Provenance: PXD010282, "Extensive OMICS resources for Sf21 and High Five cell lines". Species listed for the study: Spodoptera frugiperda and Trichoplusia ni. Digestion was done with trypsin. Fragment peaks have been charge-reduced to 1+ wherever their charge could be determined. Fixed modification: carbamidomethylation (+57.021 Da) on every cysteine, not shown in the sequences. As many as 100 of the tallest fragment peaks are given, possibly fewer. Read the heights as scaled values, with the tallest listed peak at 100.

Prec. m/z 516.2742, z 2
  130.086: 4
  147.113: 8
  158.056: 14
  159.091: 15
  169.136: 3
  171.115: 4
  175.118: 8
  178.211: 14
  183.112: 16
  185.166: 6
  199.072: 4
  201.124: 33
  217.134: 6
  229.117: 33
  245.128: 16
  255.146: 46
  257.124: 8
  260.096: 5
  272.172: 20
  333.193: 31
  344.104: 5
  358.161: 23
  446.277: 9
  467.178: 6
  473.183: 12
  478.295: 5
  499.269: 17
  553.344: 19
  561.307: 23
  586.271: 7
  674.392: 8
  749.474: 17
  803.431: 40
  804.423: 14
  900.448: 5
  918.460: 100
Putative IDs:
  LDELN(+0.98)LWK (confidence 50%)
  LDELN(+0.98)IWK (confidence 50%)
Neutral mass: 1030.534 Da
Fragment ions (top candidate):
y1: 147.113
y2: 333.193
y3: 446.277
y4: 561.307
y5: 674.392
y6: 803.431
y7: 918.460
b2: 229.117
b3: 358.161
b5: 586.271
y1-NH3: 130.086
y7-H2O: 900.448
a2: 201.124
immonium W: 159.091